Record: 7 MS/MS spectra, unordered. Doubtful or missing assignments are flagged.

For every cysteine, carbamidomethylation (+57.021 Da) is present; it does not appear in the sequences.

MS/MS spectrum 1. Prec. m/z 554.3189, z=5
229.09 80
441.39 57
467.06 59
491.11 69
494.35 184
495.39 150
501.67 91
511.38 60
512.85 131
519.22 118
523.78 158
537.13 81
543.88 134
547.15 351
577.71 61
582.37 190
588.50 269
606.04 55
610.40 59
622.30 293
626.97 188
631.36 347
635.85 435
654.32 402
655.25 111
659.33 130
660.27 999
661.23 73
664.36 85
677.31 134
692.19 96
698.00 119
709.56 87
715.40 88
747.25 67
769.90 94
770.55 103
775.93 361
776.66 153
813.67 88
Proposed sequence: IDTLSFLNTILIHHQPAVFLPHIK (highly likely)
Chemical formula: C132H207N33O32
Calculated mass: 2766.5585 Da
Mass error: -0.1 ppm
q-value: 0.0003
Stretches of unproven order: I1-D2, S5-F6, I10-Q15, P16-L20, P21-K24
Peak annotations:
| m/z | ion |
|---|---|
| 229.09 | b2 |
| 494.35 | y4 |
| 511.38 | y9++ |
| 588.50 | y15+++ |
| 622.30 | y16+++ |
| 659.33 | b6-H2O |
| 660.27 | y17+++ |
| 677.31 | b6 |
| 698.00 | y18+++ |
| 775.93 | y20+++ |
| 813.67 | y21+++ |

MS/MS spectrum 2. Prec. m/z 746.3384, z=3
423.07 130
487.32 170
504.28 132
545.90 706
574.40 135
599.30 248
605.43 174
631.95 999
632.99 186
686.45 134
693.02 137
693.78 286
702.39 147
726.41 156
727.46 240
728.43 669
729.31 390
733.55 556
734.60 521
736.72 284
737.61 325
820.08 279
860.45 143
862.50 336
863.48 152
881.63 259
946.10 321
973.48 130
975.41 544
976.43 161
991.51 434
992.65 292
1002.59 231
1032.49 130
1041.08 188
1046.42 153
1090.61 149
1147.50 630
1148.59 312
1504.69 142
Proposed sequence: RPETDSSSDGDVEEKEELSK (almost certain)
Chemical formula: C89H145N25O42
Calculated mass: 2235.9979 Da
Mass error: -2.0 ppm
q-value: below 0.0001
Stretches of unproven order: P2-D5
Peak annotations:
| m/z | ion |
|---|---|
| 545.90 | y9++ |
| 574.40 | b11++ |
| 599.30 | b5 |
| 605.43 | y5 |
| 631.95 | y11++ |
| 686.45 | b6 |
| 733.55 | y6 |
| 820.08 | y15++ |
| 860.45 | b8 |
| 862.50 | y7 |
| 863.48 | y7 13C |
| 881.63 | b16++ |
| 946.10 | b17++ |
| 973.48 | y8-H2O |
| 975.41 | b9 |
| 976.43 | b9 13C |
| 991.51 | y8 |
| 1002.59 | b18++ |
| 1032.49 | b10 |
| 1041.08 | y19++ |
| 1046.42 | b19++ |
| 1090.61 | y9 |
| 1147.50 | b11 |
| 1148.59 | b11 13C |
| 1504.69 | b14 |

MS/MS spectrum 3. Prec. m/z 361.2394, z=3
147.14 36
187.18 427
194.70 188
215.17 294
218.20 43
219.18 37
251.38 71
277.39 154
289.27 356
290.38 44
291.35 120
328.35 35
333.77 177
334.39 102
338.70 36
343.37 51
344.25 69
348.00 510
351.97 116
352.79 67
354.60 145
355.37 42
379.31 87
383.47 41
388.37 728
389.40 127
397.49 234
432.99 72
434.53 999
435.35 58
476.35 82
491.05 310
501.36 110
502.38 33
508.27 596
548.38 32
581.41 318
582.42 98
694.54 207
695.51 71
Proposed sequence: TLRPLIVAAK (almost certain)
Chemical formula: C50H92N14O12
Calculated mass: 1080.7019 Da
Mass error: -5.1 ppm
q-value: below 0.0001
Stretches of unproven order: R3-L5
Peak annotations:
| m/z | ion |
|---|---|
| 147.14 | y1 |
| 187.18 | a2 |
| 194.70 | y4++ |
| 215.17 | b2 |
| 218.20 | y2 |
| 251.38 | y5++ |
| 289.27 | y3 |
| 291.35 | b5++ |
| 343.37 | a3 |
| 348.00 | b6++ |
| 388.37 | y4 |
| 389.40 | y4 13C |
| 397.49 | b7++ |
| 432.99 | b8++ |
| 434.53 | y8++ |
| 491.05 | y9++ |
| 501.36 | y5 |
| 502.38 | y5 13C |
| 581.41 | b5 |
| 582.42 | b5 13C |
| 694.54 | b6 |
| 695.51 | b6 13C |

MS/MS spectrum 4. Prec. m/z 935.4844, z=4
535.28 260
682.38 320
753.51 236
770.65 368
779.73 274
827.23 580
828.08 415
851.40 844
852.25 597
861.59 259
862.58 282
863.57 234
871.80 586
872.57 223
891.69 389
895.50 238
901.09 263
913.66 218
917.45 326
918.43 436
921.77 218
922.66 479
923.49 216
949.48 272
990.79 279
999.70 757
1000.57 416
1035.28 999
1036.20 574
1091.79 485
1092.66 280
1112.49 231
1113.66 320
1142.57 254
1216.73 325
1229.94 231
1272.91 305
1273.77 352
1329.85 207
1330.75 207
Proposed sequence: M[Oxidation]NLVQAINNTLDLTLATDPTAVLFGEDVAFGGVFR (highly likely)
Chemical formula: C167H264N42O53S
Calculated mass: 3737.8975 Da
Mass error: +2.9 ppm
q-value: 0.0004
Stretches of unproven order: M1-L13, T17-D18, P19-V28, G31-R35
Peak annotations:
| m/z | ion |
|---|---|
| 535.28 | y5 |
| 682.38 | y6 |
| 753.51 | y7 |
| 891.69 | y17++ |
| 949.48 | y9-H2O or y18++ |
| 999.70 | y19++ |
| 1035.28 | y20++ |
| 1091.79 | y21++ |
| 1142.57 | y22++ |

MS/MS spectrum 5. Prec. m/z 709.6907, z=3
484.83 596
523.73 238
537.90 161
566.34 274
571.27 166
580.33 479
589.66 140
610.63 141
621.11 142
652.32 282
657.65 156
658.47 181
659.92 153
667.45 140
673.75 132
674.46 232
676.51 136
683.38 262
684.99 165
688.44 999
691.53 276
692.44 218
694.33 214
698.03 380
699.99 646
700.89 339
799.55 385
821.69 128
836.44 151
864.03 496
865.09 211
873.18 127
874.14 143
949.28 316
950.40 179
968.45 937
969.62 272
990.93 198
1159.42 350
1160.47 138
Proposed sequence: YDPNTDDQPIPTTNVPIVK (about even)
Peak annotations:
| m/z | ion |
|---|---|
| 484.83 | y9++ |
| 523.73 | b9++ |
| 571.27 | b10-H2O++ |
| 580.33 | b10++ |
| 589.66 | y11++ |
| 652.32 | y6-NH3 |
| 836.44 | b15++ |
| 949.28 | b8 |
| 950.40 | b8 13C |
| 968.45 | y9 |
| 969.62 | y9 13C |
| 990.93 | b18++ |
| 1159.42 | b10 |
| 1160.47 | b10 13C |

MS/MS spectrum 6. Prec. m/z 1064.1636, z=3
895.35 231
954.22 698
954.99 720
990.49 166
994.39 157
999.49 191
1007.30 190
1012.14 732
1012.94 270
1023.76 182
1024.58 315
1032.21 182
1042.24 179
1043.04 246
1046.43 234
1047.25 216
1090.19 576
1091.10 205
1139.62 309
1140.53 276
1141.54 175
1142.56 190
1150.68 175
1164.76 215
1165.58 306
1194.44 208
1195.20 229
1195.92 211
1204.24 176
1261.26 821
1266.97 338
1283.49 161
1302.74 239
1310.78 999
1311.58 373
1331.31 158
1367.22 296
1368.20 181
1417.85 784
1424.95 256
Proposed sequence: EAGVTIVNEVGVDPGIDHMLAM[Oxidation]ECFDEVK (about even); EAGVTIVNEVGVDPGIDHM[Oxidation]LAMECFDEVK (less likely)
Same sequence; the site is what is uncertain.
Peak annotations under the best match:
| m/z | ion |
|---|---|
| 954.22 | y16++ |
| 1012.14 | y17++ |
| 1090.19 | y19++ |
| 1139.62 | y20++ |
| 1150.68 | b12-H2O |
| 1204.24 | y21++ |
| 1261.26 | y22++ |
| 1283.49 | b13 |
| 1310.78 | y23++ |
| 1367.22 | y24++ |
| 1417.85 | y25++ |

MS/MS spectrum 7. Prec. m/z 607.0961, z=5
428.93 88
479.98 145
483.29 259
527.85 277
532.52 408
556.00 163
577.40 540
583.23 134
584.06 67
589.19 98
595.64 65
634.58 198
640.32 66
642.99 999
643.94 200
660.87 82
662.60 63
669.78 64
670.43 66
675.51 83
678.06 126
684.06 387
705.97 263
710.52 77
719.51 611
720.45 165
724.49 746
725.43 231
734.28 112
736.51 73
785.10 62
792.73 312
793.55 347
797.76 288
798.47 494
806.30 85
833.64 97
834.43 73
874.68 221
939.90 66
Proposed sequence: VLNGEYDHIPEVAFYMVGHIEEVDQK (highly likely)
Chemical formula: C137H203N33O43S
Calculated mass: 3030.4433 Da
Mass error: +0.3 ppm
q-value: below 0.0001
Stretches of unproven order: V1-E11, G18-K26
Peak annotations:
| m/z | ion |
|---|---|
| 527.85 | y9++ |
| 532.52 | y13+++ |
| 556.00 | y14+++ |
| 577.40 | y10++ |
| 589.19 | y15+++ |
| 634.58 | b11++ |
| 642.99 | y11++ |
| 684.06 | b12++ |
| 710.52 | b13-H2O++ |
| 719.51 | b13++ |
| 724.49 | y12++ |
| 792.73 | b14++ |
| 797.76 | y13++ |
| 833.64 | y14++ |
| 874.68 | b15++ |
| 939.90 | b16++ |

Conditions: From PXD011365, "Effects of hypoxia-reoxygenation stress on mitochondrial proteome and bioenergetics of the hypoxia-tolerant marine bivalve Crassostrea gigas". Sample from Magallana gigas. Digestion was done with trypsin. Low-resolution MS/MS; allow 0.5 m/z on fragment masses.